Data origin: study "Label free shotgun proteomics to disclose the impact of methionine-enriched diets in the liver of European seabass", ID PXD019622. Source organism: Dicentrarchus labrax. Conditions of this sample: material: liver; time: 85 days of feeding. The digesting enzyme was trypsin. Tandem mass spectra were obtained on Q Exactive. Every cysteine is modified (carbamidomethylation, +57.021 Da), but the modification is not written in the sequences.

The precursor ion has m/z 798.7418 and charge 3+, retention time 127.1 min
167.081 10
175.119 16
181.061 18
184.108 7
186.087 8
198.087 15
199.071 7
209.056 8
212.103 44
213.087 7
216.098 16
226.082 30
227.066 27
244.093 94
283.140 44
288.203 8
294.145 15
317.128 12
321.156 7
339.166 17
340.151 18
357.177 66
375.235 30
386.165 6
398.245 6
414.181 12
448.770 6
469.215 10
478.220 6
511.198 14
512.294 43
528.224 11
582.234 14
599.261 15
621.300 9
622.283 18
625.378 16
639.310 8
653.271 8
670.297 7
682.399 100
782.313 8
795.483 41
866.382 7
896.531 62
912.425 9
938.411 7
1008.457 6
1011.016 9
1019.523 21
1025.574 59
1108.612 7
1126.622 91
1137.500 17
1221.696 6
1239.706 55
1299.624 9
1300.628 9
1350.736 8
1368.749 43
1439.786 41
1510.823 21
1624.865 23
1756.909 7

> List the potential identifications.
QDLPNAMNAAELTETLGLHSLR
Estimated confidence: confident
Other contenders: none close

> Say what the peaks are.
{"175.119": "y1", "184.108": "internal PN-CO", "186.087": "internal NA", "212.103": "internal PN", "216.098": "a2", "226.082": "b2-H2O", "227.066": "b2-NH3", "244.093": "b2", "283.140": "internal PNA", "288.203": "y2", "317.128": "internal NAM", "339.166": "b3-H2O", "340.151": "b3-NH3", "357.177": "b3", "375.235": "y3", "386.165": "internal NAAE", "398.245": "y7^2+", "414.181": "internal PNAM", "448.770": "y8^2+", "512.294": "y4", "528.224": "internal PNAMN", "599.261": "internal PNAMNA", "621.300": "b6-H2O", "622.283": "b6-NH3", "625.378": "y5", "639.310": "b6", "682.399": "y6", "795.483": "y7", "866.382": "b8-H2O", "896.531": "y8", "938.411": "b9-NH3", "1008.457": "b10-H2O", "1011.016": "y19-NH3^2+", "1019.523": "y19^2+", "1025.574": "y9", "1108.612": "y10-H2O", "1126.622": "y10", "1137.500": "b11-H2O", "1221.696": "y11-H2O", "1239.706": "y11", "1350.736": "y12-H2O", "1368.749": "y12", "1439.786": "y13", "1510.823": "y14", "1624.865": "y15"}

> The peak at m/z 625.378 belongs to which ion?
Identity of m/z 625.378: y5 - the last 5 residues (LHSLR), charge 1+.

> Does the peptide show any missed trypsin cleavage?
None.